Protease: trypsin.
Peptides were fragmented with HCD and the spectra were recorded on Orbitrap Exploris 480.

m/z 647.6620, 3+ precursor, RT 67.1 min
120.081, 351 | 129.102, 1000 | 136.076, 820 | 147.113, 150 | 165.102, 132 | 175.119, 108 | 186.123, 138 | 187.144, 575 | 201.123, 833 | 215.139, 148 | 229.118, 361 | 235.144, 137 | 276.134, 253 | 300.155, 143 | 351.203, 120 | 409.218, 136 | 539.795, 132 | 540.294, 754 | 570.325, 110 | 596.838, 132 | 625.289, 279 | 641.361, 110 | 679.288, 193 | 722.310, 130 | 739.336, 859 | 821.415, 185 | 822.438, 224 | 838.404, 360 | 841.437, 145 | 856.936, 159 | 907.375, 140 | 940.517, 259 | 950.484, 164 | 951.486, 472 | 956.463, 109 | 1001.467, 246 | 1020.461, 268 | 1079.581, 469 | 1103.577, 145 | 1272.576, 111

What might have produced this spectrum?
  DLAAGKIDGVYVNSEYAR, 99%

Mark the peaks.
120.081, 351 ? | 129.102, 1000 ? | 136.076, 820 imm(Y) | 147.113, 150 ? | 165.102, 132 ? | 175.119, 108 y1 | 186.123, 138 internal GK | 187.144, 575 ? | 201.123, 833 a2 | 215.139, 148 ? | 229.118, 361 b2 | 235.144, 137 ? | 276.134, 253 ? | 300.155, 143 b3 | 351.203, 120 ? | 409.218, 136 y3 | 539.795, 132 ? | 540.294, 754 ? | 570.325, 110 ? | 596.838, 132 ? | 625.289, 279 y5 | 641.361, 110 ? | 679.288, 193 ? | 722.310, 130 y6-NH3 | 739.336, 859 y6 | 821.415, 185 y15 2+ | 822.438, 224 ? | 838.404, 360 y7 | 841.437, 145 b9 | 856.936, 159 y16 2+ | 907.375, 140 ? | 940.517, 259 b10 | 950.484, 164 ? | 951.486, 472 ? | 956.463, 109 ? | 1001.467, 246 y8 | 1020.461, 268 ? | 1079.581, 469 ? | 1103.577, 145 b11 | 1272.576, 111 y11

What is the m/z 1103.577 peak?
m/z 1103.577 is b11: the first 11 residues (DLAAGKIDGVY), charge 1+.

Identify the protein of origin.
Cell surface protein (BILFYP9_03248, A0A6N2WDJ3, Bacteroides intestinalis), residues 334 to 351 (other genes whose proteins hold it: 5).

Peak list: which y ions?
y1, y3, y5, y6, y7, y8, y11, y15 and y16.